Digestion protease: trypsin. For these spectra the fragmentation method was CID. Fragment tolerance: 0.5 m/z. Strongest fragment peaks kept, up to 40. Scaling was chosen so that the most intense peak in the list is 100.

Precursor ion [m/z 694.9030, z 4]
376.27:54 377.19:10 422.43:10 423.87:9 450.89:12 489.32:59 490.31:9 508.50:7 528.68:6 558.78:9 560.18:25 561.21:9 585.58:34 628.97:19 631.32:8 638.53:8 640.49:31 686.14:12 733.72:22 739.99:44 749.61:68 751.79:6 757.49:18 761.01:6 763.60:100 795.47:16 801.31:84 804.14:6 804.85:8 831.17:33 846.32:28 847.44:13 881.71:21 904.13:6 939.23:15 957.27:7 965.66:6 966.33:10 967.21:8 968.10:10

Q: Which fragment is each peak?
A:
y1+ +K[+229.1629] 376.27
y2+ +L 489.32
y3+ +A 560.18
y6++ +PGE 422.43
y7++ +G 450.89
y8++ +D 508.50
y9++ +T 558.78
y10++ +Y 640.49
y12++ +QI 761.01
y13++ +S 804.85
y16++ +PIL 966.33
b6+ 846.32
b6++ 423.87
b9++ +PIL 585.58
b10++ +S 628.97
b12++ +QI 749.61
b13++ +Y 831.17
b14++ +T 881.71
b15++ +D 939.23
y12-H2O++ 751.79
y1+ isotope 377.19
y2+ isotope 490.31
y3+ isotope 561.21
b6+ isotope 847.44

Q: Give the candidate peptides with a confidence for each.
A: {"[+229.1629]-TAAFLLPILSQIYTDGPGEALK[+229.1629]": "high"}

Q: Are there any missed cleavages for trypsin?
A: Missed cleavages: none.

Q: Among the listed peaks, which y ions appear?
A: y1, y2, y3, y6, y7, y8, y9, y10, y12, y13 and y16.